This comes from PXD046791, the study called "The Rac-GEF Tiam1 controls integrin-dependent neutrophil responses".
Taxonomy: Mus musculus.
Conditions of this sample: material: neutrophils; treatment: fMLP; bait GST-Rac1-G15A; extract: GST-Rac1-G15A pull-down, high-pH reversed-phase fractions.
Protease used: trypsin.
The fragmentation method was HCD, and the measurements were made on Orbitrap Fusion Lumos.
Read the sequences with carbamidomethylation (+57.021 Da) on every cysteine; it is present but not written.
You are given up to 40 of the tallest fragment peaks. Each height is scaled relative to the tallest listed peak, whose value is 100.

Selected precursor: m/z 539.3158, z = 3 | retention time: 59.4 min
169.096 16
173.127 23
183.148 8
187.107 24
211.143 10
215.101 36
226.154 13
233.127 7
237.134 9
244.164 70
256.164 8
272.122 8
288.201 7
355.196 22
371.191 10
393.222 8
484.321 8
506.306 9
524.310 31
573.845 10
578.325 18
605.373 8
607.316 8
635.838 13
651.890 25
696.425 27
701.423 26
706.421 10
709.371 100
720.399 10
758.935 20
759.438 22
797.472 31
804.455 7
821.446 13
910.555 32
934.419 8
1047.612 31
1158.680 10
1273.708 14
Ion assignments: 244.164 y2, 215.101 b2, 910.555 y8, 524.310 y9^2, 797.472 y7, 1047.612 y9, 696.425 y6, 701.423 y13^2, 651.890 y12^2, 187.107 y3^2, 355.196 y3-18, 759.438 y14^2 iso1, 758.935 y14^2, 226.154 y2-18, 573.845 y10^2, 371.191 b4, 211.143 internal PL, 237.134 internal VH, 183.148 internal PL-28, 393.222 internal GVVH, 272.122 internal DVG, 256.164 internal VGV
Rank 1: VDVGVVHLTPLIEPK - 0.99
Precursor error: -5.5 ppm | Explained intensity: 63% | Bonds covered: 11 of 14 | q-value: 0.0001 | Taxon: Mus musculus | Precursor neutral mass: 1614.926 Da | Residues whose order the peaks leave open: P10-I12, P14-K15